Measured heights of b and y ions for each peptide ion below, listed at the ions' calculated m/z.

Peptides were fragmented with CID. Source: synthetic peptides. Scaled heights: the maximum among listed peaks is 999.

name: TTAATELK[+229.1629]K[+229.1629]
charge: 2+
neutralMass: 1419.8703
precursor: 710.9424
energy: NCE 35
ions:
  274.140: 20  # b3
  345.177: 20  # b4
  376.276: 340  # y1
  446.225: 20  # b5
  488.334: 130  # y4²⁺
  523.308: 30  # b8²⁺
  538.858: 270  # y5²⁺
  574.376: 250  # y6²⁺
  575.267: 140  # b6
  609.895: 559  # y7²⁺
  660.419: 230  # y8²⁺
  688.351: 999  # b7
  733.534: 270  # y2
  846.618: 260  # y3
  975.660: 170  # y4
  1045.609: 310  # b8
  1076.708: 170  # y5
  1147.745: 70  # y6
  1218.782: 40  # y7

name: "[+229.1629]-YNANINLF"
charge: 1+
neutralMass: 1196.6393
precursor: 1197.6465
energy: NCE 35
ions:
  393.213: 40  # y3
  507.276: 110  # b2
  578.314: 110  # b3
  692.357: 460  # b4
  805.420: 490  # y7
  919.484: 649  # b6
  1032.568: 999  # b7

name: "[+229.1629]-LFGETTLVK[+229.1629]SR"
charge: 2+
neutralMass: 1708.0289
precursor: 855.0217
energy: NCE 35
ions:
  262.151: 20  # y2
  343.254: 579  # b1
  416.284: 30  # y5²⁺
  466.808: 30  # y6²⁺
  490.323: 320  # b2
  517.332: 120  # y7²⁺
  547.344: 190  # b3
  581.853: 50  # y8²⁺
  610.364: 50  # y9²⁺
  619.409: 220  # y3
  676.387: 689  # b4
  683.898: 200  # y10²⁺
  718.477: 230  # y4
  724.450: 420  # b9²⁺
  767.966: 500  # b10²⁺
  777.434: 999  # b5
  831.561: 320  # y5
  878.482: 190  # b6
  932.609: 290  # y6
  991.566: 180  # b7
  1033.657: 839  # y7
  1090.635: 210  # b8
  1162.699: 160  # y8
  1219.721: 679  # y9
  1366.789: 999  # y10
  1447.892: 70  # b9
  1534.925: 260  # b10

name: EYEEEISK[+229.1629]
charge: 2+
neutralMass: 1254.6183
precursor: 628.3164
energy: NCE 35
ions:
  293.113: 20  # b2
  353.221: 20  # y4²⁺
  376.276: 370  # y1
  417.742: 20  # y5²⁺
  422.156: 40  # b3
  463.308: 999  # y2
  482.263: 150  # y6²⁺
  551.198: 60  # b4
  563.795: 20  # y7²⁺
  576.392: 300  # y3
  680.241: 130  # b5
  705.434: 100  # y4
  793.325: 300  # b6
  834.477: 70  # y5
  880.357: 110  # b7
  963.520: 100  # y6

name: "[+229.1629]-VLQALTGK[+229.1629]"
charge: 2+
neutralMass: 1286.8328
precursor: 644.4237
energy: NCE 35
ions:
  329.239: 579  # b1
  376.276: 120  # y1
  433.297: 450  # y2
  442.323: 480  # b2
  534.345: 689  # y3
  570.381: 989  # b3
  647.429: 90  # y4
  718.466: 739  # y5
  754.502: 470  # b5
  846.525: 519  # y6
  855.550: 260  # b6
  912.572: 60  # b7
  959.609: 999  # y7

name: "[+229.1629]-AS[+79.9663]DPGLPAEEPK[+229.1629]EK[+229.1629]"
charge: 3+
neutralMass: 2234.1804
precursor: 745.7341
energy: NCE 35
ions:
  301.207: 20  # b1
  376.276: 30  # y1
  468.206: 20  # b2
  480.318: 240  # y4²⁺
  505.318: 10  # y2
  544.839: 90  # y5²⁺
  583.233: 180  # b3
  609.361: 20  # y6²⁺
  693.406: 190  # y8²⁺
  749.948: 20  # y9²⁺
  778.458: 30  # y10²⁺
  826.985: 999  # y11²⁺
  850.391: 50  # b6
  884.498: 110  # y12²⁺
  930.463: 20  # b13²⁺
  959.629: 70  # y4
  1088.672: 20  # y5
  1147.523: 10  # b9
  1276.566: 20  # b10
  1385.804: 20  # y8

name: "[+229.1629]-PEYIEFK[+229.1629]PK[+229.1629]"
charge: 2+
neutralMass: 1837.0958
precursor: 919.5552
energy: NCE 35
ions:
  376.276: 110  # y1
  456.266: 400  # b2
  473.328: 929  # y2
  489.331: 60  # y4²⁺
  553.852: 20  # y5²⁺
  610.394: 30  # y6²⁺
  619.329: 440  # b3
  683.395: 320  # b7²⁺
  691.926: 110  # y7²⁺
  732.413: 490  # b4
  830.586: 270  # y3
  861.456: 629  # b5
  977.655: 500  # y4
  1008.524: 290  # b6
  1106.697: 480  # y5
  1219.781: 340  # y6
  1365.782: 999  # b7
  1382.845: 380  # y7
  1462.835: 10  # b8
  1511.887: 40  # y8

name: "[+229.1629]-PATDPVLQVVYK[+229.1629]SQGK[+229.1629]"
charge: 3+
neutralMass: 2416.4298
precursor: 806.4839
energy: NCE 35
ions:
  376.276: 200  # y1
  398.260: 67  # b2
  433.297: 100  # y2
  499.308: 50  # b3
  503.326: 67  # y5²⁺
  561.356: 83  # y3
  584.858: 133  # y6²⁺
  614.335: 999  # b4
  634.392: 200  # y7²⁺
  648.388: 300  # y4
  683.927: 117  # y8²⁺
  711.387: 83  # b5
  747.956: 216  # y9²⁺
  810.456: 150  # b6
  854.032: 117  # y11²⁺
  885.532: 200  # b12²⁺
  902.558: 899  # y12²⁺
  923.540: 100  # b7
  929.048: 100  # b13²⁺
  960.072: 150  # y13²⁺
  993.077: 83  # b14²⁺
  1005.646: 166  # y5
  1010.596: 166  # y14²⁺
  1021.588: 100  # b15²⁺
  1046.114: 67  # y15²⁺
  1051.599: 100  # b8
  1150.667: 67  # b9
  1168.709: 216  # y6
  1249.735: 50  # b10
  1267.777: 117  # y7
  1366.846: 50  # y8
  1412.799: 17  # b11
  1494.904: 33  # y9

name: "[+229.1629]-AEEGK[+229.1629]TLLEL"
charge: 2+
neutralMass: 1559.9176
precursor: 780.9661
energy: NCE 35
ions:
  301.207: 30  # b1
  430.250: 70  # b2
  473.313: 20  # y6²⁺
  487.313: 60  # y4
  537.813: 110  # b6²⁺
  559.292: 100  # b3
  566.345: 10  # y8²⁺
  594.355: 250  # b7²⁺
  616.314: 20  # b4
  650.897: 440  # b8²⁺
  715.419: 999  # b9²⁺
  945.618: 20  # y6
  973.572: 20  # b5
  1002.640: 100  # y7
  1074.620: 10  # b6
  1131.682: 50  # y8
  1260.725: 30  # y9

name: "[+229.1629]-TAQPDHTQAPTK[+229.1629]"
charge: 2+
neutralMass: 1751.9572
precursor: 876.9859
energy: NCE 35
ions:
  331.218: 62  # b1
  376.276: 125  # y1
  402.255: 187  # b2
  477.323: 94  # y2
  506.293: 31  # y7²⁺
  530.314: 593  # b3
  574.376: 656  # y3
  612.333: 31  # y9²⁺
  645.413: 281  # y4
  711.881: 62  # y11²⁺
  742.393: 999  # b5
  773.472: 187  # y5
  980.500: 31  # b7
  1011.578: 718  # y7
  1108.558: 156  # b8
  1179.596: 312  # b9
  1223.658: 624  # y9

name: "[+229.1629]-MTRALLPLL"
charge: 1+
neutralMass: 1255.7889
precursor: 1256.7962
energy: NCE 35
ions:
  361.211: 23  # b1
  462.258: 68  # b2
  618.359: 295  # b3
  689.397: 114  # b4
  795.545: 91  # y7
  802.481: 295  # b5
  896.593: 227  # y8
  915.565: 999  # b6
  1012.617: 114  # b7
  1125.702: 908  # b8

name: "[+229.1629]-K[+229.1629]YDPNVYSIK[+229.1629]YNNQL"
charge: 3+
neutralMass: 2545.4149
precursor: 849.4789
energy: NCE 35
ions:
  375.749: 27  # b2²⁺
  433.263: 999  # b3²⁺
  488.246: 27  # y4
  538.811: 137  # b5²⁺
  587.428: 41  # b1
  588.345: 205  # b6²⁺
  651.310: 55  # y5
  669.877: 178  # b7²⁺
  686.377: 164  # y9²⁺
  713.393: 164  # b8²⁺
  735.911: 41  # y10²⁺
  750.491: 27  # b2
  769.935: 110  # b9²⁺
  792.933: 55  # y11²⁺
  841.459: 55  # y12²⁺
  865.518: 164  # b3
  948.564: 383  # b10²⁺
  962.571: 27  # b4
  1008.568: 178  # y6
  1030.095: 137  # b11²⁺
  1076.614: 41  # b5
  1087.117: 192  # b12²⁺
  1121.652: 55  # y7
  1144.138: 82  # b13²⁺
  1175.682: 41  # b6
  1208.684: 123  # y8
  1338.746: 27  # b7
  1371.747: 68  # y9
  1425.778: 14  # b8
  1681.911: 178  # y12

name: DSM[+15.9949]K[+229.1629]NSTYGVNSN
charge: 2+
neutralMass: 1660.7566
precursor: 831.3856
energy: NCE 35
ions:
  334.136: 130  # y3
  433.204: 20  # y4
  454.721: 20  # b6²⁺
  490.226: 190  # y5
  505.245: 10  # b7²⁺
  586.776: 40  # b8²⁺
  615.287: 300  # b9²⁺
  653.289: 260  # y6
  656.838: 20  # y10²⁺
  664.821: 420  # b10²⁺
  707.360: 130  # b4
  721.843: 430  # b11²⁺
  730.356: 80  # y11²⁺
  754.337: 100  # y7
  765.359: 999  # b12²⁺
  773.872: 120  # y12²⁺
  821.402: 100  # b5
  841.369: 40  # y8
  908.435: 130  # b6
  955.412: 70  # y9
  1009.482: 250  # b7
  1172.546: 569  # b8
  1229.567: 90  # b9
  1312.669: 50  # y10
  1328.635: 629  # b10
  1442.678: 10  # b11

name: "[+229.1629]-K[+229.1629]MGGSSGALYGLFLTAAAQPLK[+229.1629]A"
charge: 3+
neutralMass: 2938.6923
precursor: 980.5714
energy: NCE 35
ions:
  447.313: 20  # y2
  499.813: 10  # y8²⁺
  560.397: 10  # y3
  624.363: 30  # b9²⁺
  657.450: 450  # y4
  705.894: 30  # b10²⁺
  734.405: 60  # b11²⁺
  736.956: 10  # y12²⁺
  785.508: 170  # y5
  790.947: 190  # b12²⁺
  856.545: 220  # y6
  864.481: 280  # b13²⁺
  919.544: 20  # b5
  921.023: 380  # b14²⁺
  927.582: 180  # y7
  998.620: 350  # y8
  1006.576: 90  # b6
  1042.584: 490  # b17²⁺
  1078.103: 519  # b18²⁺
  1099.667: 80  # y9
  1134.634: 20  # b8
  1142.132: 999  # b19²⁺
  1190.659: 10  # b20²⁺
  1212.751: 30  # y10
  1247.201: 20  # b21²⁺
  1247.718: 50  # b9
  1359.820: 20  # y11
  1410.781: 20  # b10
  1580.887: 20  # b12